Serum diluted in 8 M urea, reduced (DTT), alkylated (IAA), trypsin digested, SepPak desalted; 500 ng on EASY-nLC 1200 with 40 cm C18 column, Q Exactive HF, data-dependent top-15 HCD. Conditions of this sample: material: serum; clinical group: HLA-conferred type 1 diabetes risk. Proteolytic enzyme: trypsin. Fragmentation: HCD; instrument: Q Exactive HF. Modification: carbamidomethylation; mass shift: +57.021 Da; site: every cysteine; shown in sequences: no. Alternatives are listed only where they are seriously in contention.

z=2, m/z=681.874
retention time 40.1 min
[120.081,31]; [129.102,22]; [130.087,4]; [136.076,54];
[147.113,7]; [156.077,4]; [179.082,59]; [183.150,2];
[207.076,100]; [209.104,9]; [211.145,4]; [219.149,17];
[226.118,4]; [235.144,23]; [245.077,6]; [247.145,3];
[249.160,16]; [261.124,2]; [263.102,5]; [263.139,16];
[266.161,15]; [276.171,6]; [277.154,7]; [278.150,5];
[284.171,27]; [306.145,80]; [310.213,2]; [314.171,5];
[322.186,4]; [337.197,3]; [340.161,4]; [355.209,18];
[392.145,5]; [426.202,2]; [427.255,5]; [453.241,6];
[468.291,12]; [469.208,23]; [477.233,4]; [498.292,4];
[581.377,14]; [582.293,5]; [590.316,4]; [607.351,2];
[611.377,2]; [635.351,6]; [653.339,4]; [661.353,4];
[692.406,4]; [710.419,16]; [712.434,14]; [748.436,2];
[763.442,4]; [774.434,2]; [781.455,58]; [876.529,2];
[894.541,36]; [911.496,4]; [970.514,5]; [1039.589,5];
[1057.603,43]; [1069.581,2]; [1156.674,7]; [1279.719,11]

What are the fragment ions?
- y1 +K, 147.11
- y2 +H, 284.17
- y3 +A, 355.21
- y4 +L, 468.29
- y5 +L, 581.38
- y6 +E, 710.42
- y7 +A, 781.46
- y8 +I, 894.54
- y9 +Y, 1057.60
- y10 +V, 1156.67
- b1 +(carb)-Y, 207.08
- b2 +V, 306.15
- b3 +Y, 469.21
- b4 +I, 582.29
- y1-H2O, 129.10
- y1-NH3, 130.09
- y2-H2O, 266.16
- y3-H2O, 337.20
- y6-H2O, 692.41
- y7-H2O, 763.44
- y8-H2O, 876.53
- y9-H2O, 1039.59
- a1, 179.08
- a2, 278.15
- AH internal, 209.10
- VY-CO internal, 235.14
- YI-CO internal, 249.16
- VY internal, 263.14
- YI internal, 277.15
- IAE internal, 314.17
- LAH internal, 322.19
- IAEL internal, 427.26
- YIAE internal, 477.23
- immonium Y, 136.08

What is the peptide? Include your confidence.
(carb)-YVYIAELLAHK (90%)

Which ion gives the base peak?
The peak at m/z 207.076 is assigned to b1, which represents the first residue (Y), charge 1+.